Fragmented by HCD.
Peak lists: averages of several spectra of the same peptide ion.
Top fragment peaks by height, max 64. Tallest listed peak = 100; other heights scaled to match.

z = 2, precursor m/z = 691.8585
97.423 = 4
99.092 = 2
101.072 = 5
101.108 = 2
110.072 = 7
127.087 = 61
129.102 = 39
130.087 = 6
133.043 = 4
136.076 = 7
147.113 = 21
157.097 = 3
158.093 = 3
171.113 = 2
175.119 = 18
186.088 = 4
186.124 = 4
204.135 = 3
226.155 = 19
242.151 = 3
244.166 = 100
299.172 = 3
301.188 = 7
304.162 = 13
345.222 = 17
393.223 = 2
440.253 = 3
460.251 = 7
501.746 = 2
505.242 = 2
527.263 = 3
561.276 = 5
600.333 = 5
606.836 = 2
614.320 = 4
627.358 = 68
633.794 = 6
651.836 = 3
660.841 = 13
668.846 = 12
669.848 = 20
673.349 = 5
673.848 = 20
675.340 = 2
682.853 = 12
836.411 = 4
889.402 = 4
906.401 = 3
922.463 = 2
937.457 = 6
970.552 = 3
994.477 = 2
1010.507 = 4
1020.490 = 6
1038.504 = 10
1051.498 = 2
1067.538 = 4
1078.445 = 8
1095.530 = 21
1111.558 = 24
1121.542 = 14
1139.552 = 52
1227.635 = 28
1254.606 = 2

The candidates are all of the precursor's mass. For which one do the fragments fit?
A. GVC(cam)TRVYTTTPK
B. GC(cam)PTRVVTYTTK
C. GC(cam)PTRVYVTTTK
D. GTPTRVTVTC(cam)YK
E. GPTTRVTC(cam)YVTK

A, namely GVC(cam)TRVYTTTPK. Match counts for b and y ions: 8 for A, 1 for B, 1 for C, 1 for D and 1 for E.

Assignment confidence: very strong, 99%
Assigned peaks: 101.108 imm. K; 129.102 a2; 130.087 y1-NH3; 133.043 imm. C(cam); 136.076 imm. Y; 147.113 y1; 157.097 b2; 226.155 y2-H2O; 244.166 y2; 561.276 b10-H2O 2+; 673.349 b6; 682.853 precursor-H2O 2+; 836.411 b7; 937.457 b8; 1010.507 a9; 1020.490 b9-H2O; 1038.504 b9; 1111.558 a10; 1121.542 b10-H2O; 1139.552 b10